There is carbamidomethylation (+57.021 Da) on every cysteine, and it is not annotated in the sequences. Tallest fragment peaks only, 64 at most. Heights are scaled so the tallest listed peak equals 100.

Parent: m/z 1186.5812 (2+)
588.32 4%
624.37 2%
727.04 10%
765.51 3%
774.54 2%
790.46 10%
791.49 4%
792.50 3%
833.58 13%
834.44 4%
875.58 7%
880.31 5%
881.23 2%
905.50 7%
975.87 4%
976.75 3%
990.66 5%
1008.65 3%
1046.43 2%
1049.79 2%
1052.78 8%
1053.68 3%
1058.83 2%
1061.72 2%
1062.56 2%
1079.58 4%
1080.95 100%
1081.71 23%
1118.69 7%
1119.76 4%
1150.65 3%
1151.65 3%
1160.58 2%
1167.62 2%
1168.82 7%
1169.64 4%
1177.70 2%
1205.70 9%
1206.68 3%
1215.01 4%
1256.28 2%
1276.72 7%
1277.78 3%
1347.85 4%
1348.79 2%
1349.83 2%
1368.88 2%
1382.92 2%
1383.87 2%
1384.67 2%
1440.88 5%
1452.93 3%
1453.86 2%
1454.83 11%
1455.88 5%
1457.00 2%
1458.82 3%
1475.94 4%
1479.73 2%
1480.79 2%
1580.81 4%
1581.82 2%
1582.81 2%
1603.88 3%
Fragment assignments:
588.32  y5+
774.54  y7+ +SV
875.58  y8+ +T
990.66  y9+ +D
1061.72  y10+ +A
1118.69  y11+ +G
1205.70  y12+ +S
1276.72  y13+ +A
1347.85  y14+ +A
1475.94  y15+ +Q
1603.88  y16+ +Q
1167.62  b10+
1458.82  y15-NH3+
624.37  b5-NH3+
1008.65  b8-NH3+
1079.58  b9-NH3+
1150.65  b10-NH3+
1479.73  b14-H2O+
1580.81  b15-H2O+
1062.56  y10+ M+1
1119.76  y11+ M+1
1206.68  y12+ M+1
1277.78  y13+ M+1
1348.79  y14+ M+1
Proposed peptide: QQQQQQQQAASGADTSVAQITR [99%]
Modified residues: none; Elemental formula: C94H158N34O38; Theoretical neutral mass: 2371.1476 Da; Mass error: +0.1 ppm; Intensity explained: 25%; Backbone bonds with an ion: 11 of 21; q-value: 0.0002; Protein: Methyltransferase domain-containing protein (CHLRE_02g102100v5, A0A2K3E2E6); Residues: 527-548; Protein's organism: Chlamydomonas reinhardtii

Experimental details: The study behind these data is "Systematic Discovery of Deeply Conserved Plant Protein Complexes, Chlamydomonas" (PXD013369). The sample comes from Chlamydomonas reinhardtii. The sample: run type: fraction series; strain: UTEX 2337 (cell wall-less); material: whole cells; extract: nuclear extract (CelLytic PN kit); method: size exclusion fractionation (BioSep-SEC-s4000), Orbitrap Fusion; fraction: 27. Protein digestion was performed with trypsin. Fragment m/z values are accurate only to about 0.5.